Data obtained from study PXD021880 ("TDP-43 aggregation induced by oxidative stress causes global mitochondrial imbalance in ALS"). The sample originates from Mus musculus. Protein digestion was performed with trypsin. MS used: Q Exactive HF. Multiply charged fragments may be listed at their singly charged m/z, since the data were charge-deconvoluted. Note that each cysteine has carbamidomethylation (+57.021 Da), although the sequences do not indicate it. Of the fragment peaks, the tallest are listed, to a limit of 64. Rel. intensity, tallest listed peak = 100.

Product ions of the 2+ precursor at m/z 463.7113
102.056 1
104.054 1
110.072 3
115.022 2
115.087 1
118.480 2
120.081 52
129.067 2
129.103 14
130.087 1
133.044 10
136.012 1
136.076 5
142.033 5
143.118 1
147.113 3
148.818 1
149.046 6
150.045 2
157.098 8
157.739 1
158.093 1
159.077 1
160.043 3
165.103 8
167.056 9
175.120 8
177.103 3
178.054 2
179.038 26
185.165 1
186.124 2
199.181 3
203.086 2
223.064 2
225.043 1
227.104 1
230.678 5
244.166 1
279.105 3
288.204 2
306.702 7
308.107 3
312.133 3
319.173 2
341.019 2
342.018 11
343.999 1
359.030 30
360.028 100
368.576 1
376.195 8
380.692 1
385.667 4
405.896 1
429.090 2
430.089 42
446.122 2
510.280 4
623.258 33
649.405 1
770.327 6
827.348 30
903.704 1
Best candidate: VGFCSGSGR [99%]
Modifications: only the fixed ones
Chemical formula: C37H59N13O13S
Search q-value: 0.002
Observed mass: 925.408 Da
Order not shown by the fragments: C4-S5, S7-G8
Marked peaks:
120.081: Imm-F
623.258: y6
827.348: y8
129.103: a2
133.044: Imm-C(cam)
157.098: b2
376.195: y4
175.120: y1
770.327: y7
385.667: y7^2
312.133: y6^2
319.173: y3
158.093: y1-17